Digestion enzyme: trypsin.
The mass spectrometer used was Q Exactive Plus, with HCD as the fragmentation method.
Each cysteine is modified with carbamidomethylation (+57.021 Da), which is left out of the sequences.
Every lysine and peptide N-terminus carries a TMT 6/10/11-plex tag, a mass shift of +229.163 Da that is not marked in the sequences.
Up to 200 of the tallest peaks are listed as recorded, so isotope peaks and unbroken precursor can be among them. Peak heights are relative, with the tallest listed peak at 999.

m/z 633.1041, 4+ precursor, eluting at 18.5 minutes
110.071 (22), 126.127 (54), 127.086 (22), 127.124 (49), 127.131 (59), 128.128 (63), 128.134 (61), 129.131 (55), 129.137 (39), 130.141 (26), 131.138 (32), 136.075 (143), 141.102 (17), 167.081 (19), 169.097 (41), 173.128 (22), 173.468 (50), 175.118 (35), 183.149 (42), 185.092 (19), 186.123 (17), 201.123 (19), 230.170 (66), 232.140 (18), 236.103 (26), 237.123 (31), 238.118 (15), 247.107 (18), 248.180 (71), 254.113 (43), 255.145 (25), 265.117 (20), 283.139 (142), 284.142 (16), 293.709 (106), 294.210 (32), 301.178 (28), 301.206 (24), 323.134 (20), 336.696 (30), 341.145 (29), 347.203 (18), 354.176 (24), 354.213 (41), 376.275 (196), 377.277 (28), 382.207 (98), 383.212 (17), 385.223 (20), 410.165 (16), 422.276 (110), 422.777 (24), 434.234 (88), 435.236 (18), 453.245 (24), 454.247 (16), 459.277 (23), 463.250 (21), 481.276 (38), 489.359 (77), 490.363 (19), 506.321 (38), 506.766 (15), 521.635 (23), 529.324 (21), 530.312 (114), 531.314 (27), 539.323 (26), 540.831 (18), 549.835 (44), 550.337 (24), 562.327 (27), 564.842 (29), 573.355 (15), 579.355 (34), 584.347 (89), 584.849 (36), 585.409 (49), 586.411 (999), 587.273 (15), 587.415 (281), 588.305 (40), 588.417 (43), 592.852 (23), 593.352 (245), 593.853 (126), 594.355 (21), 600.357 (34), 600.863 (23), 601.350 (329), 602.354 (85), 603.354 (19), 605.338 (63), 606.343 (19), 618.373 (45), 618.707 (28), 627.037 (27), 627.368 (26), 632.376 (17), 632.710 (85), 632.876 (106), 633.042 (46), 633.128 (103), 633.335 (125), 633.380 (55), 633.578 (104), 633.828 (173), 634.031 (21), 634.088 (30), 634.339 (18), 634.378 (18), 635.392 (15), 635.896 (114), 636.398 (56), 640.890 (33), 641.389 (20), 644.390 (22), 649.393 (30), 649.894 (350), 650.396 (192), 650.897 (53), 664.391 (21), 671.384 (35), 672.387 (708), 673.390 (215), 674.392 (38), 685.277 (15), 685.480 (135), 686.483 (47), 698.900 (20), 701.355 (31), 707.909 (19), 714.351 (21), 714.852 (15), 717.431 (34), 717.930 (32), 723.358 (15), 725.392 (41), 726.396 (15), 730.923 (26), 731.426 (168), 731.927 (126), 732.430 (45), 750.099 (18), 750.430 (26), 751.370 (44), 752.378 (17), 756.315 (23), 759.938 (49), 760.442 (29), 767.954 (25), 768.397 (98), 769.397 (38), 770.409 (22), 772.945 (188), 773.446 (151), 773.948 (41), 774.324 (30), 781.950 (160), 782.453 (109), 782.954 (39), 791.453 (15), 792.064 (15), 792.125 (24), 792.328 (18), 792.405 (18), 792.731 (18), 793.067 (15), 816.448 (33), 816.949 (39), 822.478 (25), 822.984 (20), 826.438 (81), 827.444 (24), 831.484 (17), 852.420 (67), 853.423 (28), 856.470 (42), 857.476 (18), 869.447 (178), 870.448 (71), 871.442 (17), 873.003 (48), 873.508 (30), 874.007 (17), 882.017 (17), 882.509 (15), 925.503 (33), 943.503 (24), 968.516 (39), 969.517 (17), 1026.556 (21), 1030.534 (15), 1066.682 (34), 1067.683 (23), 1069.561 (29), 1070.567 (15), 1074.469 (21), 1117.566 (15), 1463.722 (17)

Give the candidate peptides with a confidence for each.
ASAAAAPSSSSSSTAPANVVPIK
Estimated probability: 0.99
Other candidates: -

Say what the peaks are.
* 126.13 = tag reporter
* 127.12 = tag reporter
* 127.13 = tag reporter
* 128.13 = tag reporter
* 128.13 = tag reporter
* 129.13 = tag reporter
* 129.14 = tag reporter
* 130.14 = tag reporter
* 131.14 = tag reporter
* 230.17 = whole tag
* 283.14 = PAN internal
* 284.14 = PAN internal iso1
* 293.71 = y(3)(2+)
* 294.21 = y(3)(2+) iso1
* 301.21 = b(1)
* 354.18 = APAN internal
* 376.28 = y(1)
* 377.28 = y(1) iso1
* 382.21 = PANV internal
* 383.21 = PANV internal iso1
* 459.28 = b(3)
* 481.28 = PANVV internal
* 489.36 = y(2)
* 490.36 = y(2) iso1
* 530.31 = b(4)
* 531.31 = b(4) iso1
* 573.36 = a(5)
* 586.41 = y(3)
* 587.42 = y(3) iso1
* 588.42 = y(3) iso2
* 601.35 = b(5)
* 602.35 = b(5) iso1
* 603.35 = b(5) iso2
* 644.39 = a(6)
* 672.39 = b(6)
* 673.39 = b(6) iso1
* 674.39 = b(6) iso2
* 685.48 = y(4)
* 686.48 = y(4) iso1
* 856.47 = b(8)
* 857.48 = b(8) iso1
* 943.50 = b(9)
* 1030.53 = b(10)
* 1066.68 = y(8)
* 1067.68 = y(8) iso1
* 1117.57 = b(11)
* 1463.72 = b(15)

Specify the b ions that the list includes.
b1, b3, b4, b5, b6, b8, b9, b10, b11 and b15.

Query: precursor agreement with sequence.
m/z (calc) = 633.1036; error = +0.8 ppm.

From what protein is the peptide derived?
Acetyl-CoA hydrolase (CTHT_0015140, G0S1X1, Chaetomium thermophilum), residues 673 to 695.

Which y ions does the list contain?
y1, y2, y3, y4 and y8.